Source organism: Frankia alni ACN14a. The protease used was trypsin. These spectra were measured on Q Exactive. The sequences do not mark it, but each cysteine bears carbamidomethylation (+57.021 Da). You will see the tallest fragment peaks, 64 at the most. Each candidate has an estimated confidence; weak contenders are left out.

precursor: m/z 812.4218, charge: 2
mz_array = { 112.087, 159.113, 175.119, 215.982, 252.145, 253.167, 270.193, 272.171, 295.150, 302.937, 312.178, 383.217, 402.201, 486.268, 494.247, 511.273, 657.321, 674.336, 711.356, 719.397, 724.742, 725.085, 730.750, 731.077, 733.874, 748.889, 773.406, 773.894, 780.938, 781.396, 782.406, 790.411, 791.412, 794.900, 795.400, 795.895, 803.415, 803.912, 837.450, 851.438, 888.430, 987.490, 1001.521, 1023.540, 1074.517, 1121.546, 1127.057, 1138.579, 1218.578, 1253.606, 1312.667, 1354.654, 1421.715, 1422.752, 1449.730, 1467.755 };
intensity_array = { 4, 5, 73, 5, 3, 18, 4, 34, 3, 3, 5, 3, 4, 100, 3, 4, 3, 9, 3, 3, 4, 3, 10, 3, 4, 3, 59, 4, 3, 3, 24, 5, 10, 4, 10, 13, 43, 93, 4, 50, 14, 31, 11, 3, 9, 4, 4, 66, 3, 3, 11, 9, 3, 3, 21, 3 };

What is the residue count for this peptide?
The peptide is 13 residues long.

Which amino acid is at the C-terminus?
Arginine (R)

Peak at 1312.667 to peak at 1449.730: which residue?
The gap equals 137.063 and corresponds to histidine (H), which has a residue mass of 137.059.

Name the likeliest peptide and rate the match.
LRTDHLDVYQAHR, firm

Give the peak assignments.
[(112.09, "immonium R-NH3"), (175.12, "y1"), (253.17, "b2-NH3"), (270.19, "b2"), (295.15, "y2-NH3"), (312.18, "y2"), (383.22, "y3"), (486.27, "b4"), (494.25, "y4-NH3"), (511.27, "y4"), (674.34, "y5"), (773.41, "y6"), (803.42, "parent-H2O++"), (803.91, "parent-NH3++"), (851.44, "b7"), (888.43, "y7"), (1001.52, "y8"), (1121.55, "y9-NH3"), (1138.58, "y9"), (1253.61, "y10"), (1312.67, "b11"), (1354.65, "y11"), (1449.73, "b12")]

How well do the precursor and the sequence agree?
The m/z should be 812.4211 in theory, so the error is +0.8 ppm.